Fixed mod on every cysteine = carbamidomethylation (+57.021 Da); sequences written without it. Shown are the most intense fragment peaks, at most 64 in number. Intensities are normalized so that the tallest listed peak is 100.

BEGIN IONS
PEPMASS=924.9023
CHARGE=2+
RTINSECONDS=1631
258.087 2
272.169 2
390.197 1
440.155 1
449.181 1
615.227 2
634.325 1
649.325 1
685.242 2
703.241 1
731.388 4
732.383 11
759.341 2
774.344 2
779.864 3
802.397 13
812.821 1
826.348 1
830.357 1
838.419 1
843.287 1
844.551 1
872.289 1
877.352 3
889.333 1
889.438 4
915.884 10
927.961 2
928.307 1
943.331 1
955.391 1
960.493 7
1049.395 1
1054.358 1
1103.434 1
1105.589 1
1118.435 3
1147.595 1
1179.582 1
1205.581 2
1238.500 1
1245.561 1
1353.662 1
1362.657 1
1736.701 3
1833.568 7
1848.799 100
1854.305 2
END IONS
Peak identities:
272.169 → y2+
634.325 → y5+
731.388 → y6+
889.438 → y8+
960.493 → y9+
703.241 → b8+
889.333 → b9+
1118.435 → b12+
685.242 → b8-H2O+
872.289 → b9-NH3+
943.331 → b10-NH3+
1848.799 → precursor+
Candidate: MNNGGGGDWASAPNFTPR
Match confidence: 90%
Formula: C78H113N25O26S
Theoretical neutral mass: 1847.8009 Da
Mass error: -5.9 ppm
Explained intensity: 59%
Bond coverage: 6 of 17
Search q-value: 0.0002
From protein: ATP-dependent RNA helicase DED1 (PDIGIT_LOCUS14966, A0A9W4XX18)
Organism: Periconia digitata
Neutral mass: 1847.790 Da

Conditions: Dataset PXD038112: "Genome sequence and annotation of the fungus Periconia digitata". Sampled organism(s): Periconia digitata. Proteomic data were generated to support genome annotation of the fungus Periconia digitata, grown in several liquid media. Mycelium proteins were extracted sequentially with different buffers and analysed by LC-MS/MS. Experimental condition: strain: Y3 (CNCM I-4278); material: mycelium. The digest was prepared with trypsin. MS/MS acquired on timsTOF Pro.